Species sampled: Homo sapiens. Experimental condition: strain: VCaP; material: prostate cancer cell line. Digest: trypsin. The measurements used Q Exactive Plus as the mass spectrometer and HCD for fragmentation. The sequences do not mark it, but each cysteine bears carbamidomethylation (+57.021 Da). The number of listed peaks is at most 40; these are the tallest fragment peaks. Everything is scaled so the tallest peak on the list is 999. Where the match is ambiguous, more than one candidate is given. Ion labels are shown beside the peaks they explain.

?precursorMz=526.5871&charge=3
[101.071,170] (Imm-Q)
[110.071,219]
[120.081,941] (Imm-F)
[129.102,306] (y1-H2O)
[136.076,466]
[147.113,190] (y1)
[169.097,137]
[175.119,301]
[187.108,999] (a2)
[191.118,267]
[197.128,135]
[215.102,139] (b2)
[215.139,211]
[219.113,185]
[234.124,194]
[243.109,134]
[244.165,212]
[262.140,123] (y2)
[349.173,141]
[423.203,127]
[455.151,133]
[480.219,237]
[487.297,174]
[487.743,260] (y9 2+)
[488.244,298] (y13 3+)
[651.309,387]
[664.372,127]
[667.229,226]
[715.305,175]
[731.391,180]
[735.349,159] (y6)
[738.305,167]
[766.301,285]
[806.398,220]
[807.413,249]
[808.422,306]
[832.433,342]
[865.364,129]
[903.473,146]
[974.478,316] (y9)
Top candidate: DVQNFPAATDEKDK
ID confidence: very likely
Formula: C67H104N18O26
Mass error: +1.6 ppm
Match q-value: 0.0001
Source protein: Protein diaphanous homolog 1 (DIAPH1, O60610)
Protein positions: 1072-1085
Protein's organism: Homo sapiens
Order taken from the database: Q3-F5, P6-A8, T9-K12